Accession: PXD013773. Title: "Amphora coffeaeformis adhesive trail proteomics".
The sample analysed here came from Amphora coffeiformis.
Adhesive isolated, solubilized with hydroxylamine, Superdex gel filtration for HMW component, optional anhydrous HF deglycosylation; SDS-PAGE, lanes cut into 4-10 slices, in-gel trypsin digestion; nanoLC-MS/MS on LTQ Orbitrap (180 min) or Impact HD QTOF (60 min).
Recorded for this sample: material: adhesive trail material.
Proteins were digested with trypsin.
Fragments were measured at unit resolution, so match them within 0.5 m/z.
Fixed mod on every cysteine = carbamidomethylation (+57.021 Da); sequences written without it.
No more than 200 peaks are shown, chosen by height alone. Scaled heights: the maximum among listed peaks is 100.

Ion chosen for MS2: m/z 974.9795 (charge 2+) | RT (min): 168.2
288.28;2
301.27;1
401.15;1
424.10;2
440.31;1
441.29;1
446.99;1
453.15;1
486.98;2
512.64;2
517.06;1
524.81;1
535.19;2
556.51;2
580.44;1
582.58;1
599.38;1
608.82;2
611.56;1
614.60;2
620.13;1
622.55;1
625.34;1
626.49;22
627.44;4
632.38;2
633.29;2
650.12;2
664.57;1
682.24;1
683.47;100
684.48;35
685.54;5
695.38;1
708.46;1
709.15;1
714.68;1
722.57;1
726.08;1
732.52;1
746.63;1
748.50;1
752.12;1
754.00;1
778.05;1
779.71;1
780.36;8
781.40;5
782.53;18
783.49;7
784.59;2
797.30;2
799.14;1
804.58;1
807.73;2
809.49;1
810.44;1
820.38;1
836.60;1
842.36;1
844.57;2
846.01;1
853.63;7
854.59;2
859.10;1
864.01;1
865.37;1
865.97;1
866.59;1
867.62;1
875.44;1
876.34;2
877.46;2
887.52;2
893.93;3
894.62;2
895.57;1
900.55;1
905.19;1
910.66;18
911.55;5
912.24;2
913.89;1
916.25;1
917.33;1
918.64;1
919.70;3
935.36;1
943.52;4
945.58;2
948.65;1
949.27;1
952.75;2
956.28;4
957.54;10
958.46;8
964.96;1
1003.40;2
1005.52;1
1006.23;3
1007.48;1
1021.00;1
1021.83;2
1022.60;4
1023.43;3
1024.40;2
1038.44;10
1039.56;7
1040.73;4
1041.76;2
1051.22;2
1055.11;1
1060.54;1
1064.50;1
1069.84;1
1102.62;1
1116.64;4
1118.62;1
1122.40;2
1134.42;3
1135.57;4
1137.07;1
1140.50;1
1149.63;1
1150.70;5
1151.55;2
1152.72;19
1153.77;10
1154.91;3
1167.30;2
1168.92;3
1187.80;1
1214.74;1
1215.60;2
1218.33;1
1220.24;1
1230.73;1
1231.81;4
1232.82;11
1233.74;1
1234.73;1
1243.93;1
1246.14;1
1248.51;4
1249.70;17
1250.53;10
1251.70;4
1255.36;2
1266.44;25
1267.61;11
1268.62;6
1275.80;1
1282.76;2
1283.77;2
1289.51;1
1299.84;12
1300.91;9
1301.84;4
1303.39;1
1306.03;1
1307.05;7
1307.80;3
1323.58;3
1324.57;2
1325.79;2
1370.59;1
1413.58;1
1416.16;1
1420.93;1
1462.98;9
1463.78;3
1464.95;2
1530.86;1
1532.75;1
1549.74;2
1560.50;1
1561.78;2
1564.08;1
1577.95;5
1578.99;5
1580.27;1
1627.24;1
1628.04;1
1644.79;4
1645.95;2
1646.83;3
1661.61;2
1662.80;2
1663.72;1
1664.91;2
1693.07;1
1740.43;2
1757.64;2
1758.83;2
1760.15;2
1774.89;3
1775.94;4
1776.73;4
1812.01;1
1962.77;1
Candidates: unassigned
Observed mass: 1947.944 Da